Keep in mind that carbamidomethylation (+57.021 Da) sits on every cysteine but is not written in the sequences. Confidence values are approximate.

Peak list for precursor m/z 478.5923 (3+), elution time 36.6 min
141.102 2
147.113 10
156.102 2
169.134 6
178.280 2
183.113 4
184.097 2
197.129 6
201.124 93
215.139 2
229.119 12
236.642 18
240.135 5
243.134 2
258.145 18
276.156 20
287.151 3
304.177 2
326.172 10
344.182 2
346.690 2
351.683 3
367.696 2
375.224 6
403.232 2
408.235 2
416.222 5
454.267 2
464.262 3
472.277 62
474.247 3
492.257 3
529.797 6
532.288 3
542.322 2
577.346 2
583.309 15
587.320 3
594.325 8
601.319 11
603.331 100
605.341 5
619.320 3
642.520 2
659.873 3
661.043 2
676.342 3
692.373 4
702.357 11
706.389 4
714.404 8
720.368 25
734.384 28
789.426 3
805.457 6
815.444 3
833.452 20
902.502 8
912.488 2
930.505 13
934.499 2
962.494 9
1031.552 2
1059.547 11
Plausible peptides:
1) DLFRSTLEPVEK (99%)
PTMs: none
Chemical formula: C64H104N16O21
Calculated mass: 1432.7562 Da
Mass error: -0.8 ppm
Share of listed intensity explained: 81%
Bonds covered: 11 of 11
Peaks accounted for: 603.331 y10²⁺, 201.124 a2, 472.277 y4, 720.368 b6, 276.156 y2, 833.452 b7, 236.642 y4²⁺, 258.145 y2-H2O, 583.309 y5-H2O, 229.119 b2, 702.357 b6-H2O, 601.319 y5, 1059.547 b9, 147.113 y1, 326.172 EPV internal, 962.494 b8, 594.325 y10-H2O²⁺, 714.404 y6, 805.457 a7, 375.224 y3, 169.134 PV-CO internal, 529.797 y9²⁺, 197.129 PV internal, 692.373 a6, 532.288 b4, 619.320 b5, 492.257 FRST internal, 351.683 b6-H2O²⁺, 659.873 y11²⁺, 934.499 a8, 454.267 y4-H2O, 243.134 LE internal, 215.139 TL internal, 1031.552 a9, 344.182 TLE internal, 304.177 FR internal

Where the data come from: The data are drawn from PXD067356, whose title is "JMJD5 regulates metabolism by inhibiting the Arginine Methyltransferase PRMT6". Species listed for the study: Homo sapiens and Mus musculus. Sample conditions: genotype: JMJD5 catalytically dead mutant. The digesting enzyme was trypsin. How were the spectra acquired? On Orbitrap Fusion Lumos, using HCD.